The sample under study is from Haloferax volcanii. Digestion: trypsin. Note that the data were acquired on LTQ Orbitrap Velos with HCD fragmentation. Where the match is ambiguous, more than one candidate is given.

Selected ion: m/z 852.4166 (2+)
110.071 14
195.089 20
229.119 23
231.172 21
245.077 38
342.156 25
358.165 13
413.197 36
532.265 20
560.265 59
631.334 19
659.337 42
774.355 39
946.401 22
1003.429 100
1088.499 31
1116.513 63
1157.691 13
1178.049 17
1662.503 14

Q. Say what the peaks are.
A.
  231.17 y(2) +LV
  195.09 b(2) +HG
  342.16 b(3) +F
  413.20 b(4) +A
  560.27 b(5) +F
  659.34 b(6) +V
  774.36 b(7) +D
  946.40 b(9) +GD
  1003.43 b(10) +G
  1116.51 b(11) +L
  532.27 a(5)
  631.33 a(6)
  229.12 ID internal
  245.08 DE internal
  358.17 IDE internal
  110.07 immonium H

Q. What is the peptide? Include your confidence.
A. HGFAFVDGDGLIDELV [almost certain]

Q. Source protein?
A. 3,4-dihydroxy-2-butanone 4-phosphate synthase (ribB, A0A6C0USU2), residues 214 to 229.

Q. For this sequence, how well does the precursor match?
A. Calculated m/z: 852.4174; error: -0.9 ppm.